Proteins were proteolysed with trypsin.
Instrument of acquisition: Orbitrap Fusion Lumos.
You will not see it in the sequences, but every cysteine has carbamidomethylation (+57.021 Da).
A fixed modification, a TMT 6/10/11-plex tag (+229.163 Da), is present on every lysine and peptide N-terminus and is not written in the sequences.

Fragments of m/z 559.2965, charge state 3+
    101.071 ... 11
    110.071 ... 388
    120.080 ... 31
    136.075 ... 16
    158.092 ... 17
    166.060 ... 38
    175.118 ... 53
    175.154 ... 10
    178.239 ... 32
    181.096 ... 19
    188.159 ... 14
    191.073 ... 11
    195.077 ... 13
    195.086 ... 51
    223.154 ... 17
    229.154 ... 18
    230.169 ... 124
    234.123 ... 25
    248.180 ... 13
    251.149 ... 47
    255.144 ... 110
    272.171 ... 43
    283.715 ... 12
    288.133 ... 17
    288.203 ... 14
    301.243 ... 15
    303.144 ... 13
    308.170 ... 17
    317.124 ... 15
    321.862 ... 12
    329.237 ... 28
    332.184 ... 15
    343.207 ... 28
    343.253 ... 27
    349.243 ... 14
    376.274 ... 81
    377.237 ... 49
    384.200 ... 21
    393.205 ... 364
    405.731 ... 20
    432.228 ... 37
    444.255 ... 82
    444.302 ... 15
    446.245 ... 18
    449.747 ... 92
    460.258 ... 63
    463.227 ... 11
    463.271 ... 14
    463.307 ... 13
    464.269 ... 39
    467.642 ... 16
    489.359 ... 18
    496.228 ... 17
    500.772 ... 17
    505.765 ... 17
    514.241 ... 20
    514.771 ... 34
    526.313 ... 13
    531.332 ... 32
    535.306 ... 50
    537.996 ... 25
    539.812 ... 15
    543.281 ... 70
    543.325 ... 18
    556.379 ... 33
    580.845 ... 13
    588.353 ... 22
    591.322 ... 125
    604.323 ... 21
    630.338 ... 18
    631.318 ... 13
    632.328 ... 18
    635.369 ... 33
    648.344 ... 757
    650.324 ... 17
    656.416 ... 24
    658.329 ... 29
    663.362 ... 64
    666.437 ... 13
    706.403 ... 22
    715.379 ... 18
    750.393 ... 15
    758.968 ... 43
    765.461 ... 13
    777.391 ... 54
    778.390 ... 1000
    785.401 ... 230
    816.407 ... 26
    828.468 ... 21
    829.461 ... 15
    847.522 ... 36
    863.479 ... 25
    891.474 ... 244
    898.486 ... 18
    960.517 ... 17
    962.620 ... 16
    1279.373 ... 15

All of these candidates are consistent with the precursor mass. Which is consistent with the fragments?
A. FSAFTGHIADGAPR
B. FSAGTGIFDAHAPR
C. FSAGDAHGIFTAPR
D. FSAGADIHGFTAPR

Answer: D, FSAGADIHGFTAPR. Matched b and y fragment ions: 7 for A, 9 for B, 13 for C and 19 for D.

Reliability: firm
Labelled peaks: 110.071 (Imm-H), 120.080 (Imm-F), 158.092 (y1-NH3), 175.118 (y1), 195.086 (internal HG), 223.154 (internal IH-CO), 230.169 (cleaved tag), 251.149 (internal IH), 255.144 (y2-NH3), 272.171 (y2), 308.170 (internal IHG), 343.207 (y3), 349.243 (a1), 377.237 (b1), 384.200 (y7-H2O²⁺), 393.205 (y7²⁺), 444.255 (y4), 449.747 (y8²⁺), 464.269 (b2), 505.765 (b8-H2O²⁺), 514.771 (b8²⁺), 535.306 (b3), 543.281 (b9²⁺), 591.322 (y5), 630.338 (y6-H2O), 631.318 (y6-NH3), 635.369 (a5), 648.344 (y6), 650.324 (y13²⁺), 658.329 (b11-H2O²⁺), 663.362 (b5), 750.393 (a6), 778.390 (b6), 785.401 (y7), 863.479 (a7), 891.474 (b7), 898.486 (y8)